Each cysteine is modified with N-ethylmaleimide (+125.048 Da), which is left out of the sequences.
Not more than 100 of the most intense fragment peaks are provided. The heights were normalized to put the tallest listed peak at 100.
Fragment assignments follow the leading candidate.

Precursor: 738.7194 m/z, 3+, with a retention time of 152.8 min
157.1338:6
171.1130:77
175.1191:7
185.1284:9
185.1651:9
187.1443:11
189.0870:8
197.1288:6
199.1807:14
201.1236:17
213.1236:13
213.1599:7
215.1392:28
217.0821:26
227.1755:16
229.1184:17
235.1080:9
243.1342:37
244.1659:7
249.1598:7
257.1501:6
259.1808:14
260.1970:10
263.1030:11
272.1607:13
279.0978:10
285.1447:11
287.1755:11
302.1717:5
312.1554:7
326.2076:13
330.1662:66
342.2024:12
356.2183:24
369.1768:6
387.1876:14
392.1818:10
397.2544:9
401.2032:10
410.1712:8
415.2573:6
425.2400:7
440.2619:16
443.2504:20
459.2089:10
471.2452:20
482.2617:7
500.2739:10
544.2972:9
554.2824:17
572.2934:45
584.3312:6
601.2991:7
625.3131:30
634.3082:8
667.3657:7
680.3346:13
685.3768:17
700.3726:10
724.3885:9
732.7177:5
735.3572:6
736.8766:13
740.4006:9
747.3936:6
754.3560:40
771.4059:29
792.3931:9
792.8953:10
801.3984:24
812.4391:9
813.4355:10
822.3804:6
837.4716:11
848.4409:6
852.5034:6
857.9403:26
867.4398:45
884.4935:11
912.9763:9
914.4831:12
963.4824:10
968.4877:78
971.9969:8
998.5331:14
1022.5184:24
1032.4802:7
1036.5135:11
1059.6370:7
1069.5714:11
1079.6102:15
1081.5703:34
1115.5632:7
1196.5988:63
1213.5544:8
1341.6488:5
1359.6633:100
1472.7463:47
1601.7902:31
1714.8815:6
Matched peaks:
mz,ion
260.1970,y2
397.2544,y3
625.3131,y4
754.3560,y5
867.4398,y6
968.4877,y7
1081.5703,y8
1196.5988,y9
1359.6633,y10
680.3346,y10^2
1472.7463,y11
736.8766,y11^2
1601.7902,y12
801.3984,y12^2
1714.8815,y13
857.9403,y13^2
914.4831,y14^2
971.9969,y15^2
1022.5184,y16^2
171.1130,b2
272.1607,b3
387.1876,b4
500.2739,b5
1341.6488,y10-18
792.3931,y12-18^2
963.4824,y15-17^2
369.1768,b4-18
482.2617,b5-18
724.3885,b7-18
837.4716,b8-18
1115.5632,b10-18
244.1659,a3
732.7177,prec-18^3
187.1443,internal LT-28
189.0870,internal TD-28
197.1288,internal LT-18
199.1807,internal LL-28
201.1236,internal VT
215.1392,internal LT
217.0821,internal TD
227.1755,internal LL
229.1184,internal DL
243.1342,internal LE
279.0978,internal YD
312.1554,internal TDL-18
330.1662,internal TDL
342.2024,internal DLL
356.2183,internal LLE
392.1818,internal IYD
443.2504,internal TDLL
471.2452,internal DLLE
792.8953,y12-18^2 iso1
Match: AVTDLLEIYDLTLECHIK (99%)
Mods: only the fixed ones
Molecular formula: C100H160N22O32S
Precursor mass error: +3.3 ppm
Explained intensity: 70%
Cleavages seen: 15 of 17
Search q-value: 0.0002
Precursor neutral mass: 2213.136 Da

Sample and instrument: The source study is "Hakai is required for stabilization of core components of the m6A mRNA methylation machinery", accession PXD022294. Source species: Drosophila melanogaster. Protease for the digest: trypsin. MS instrument: Q Exactive Plus | fragmentation: HCD.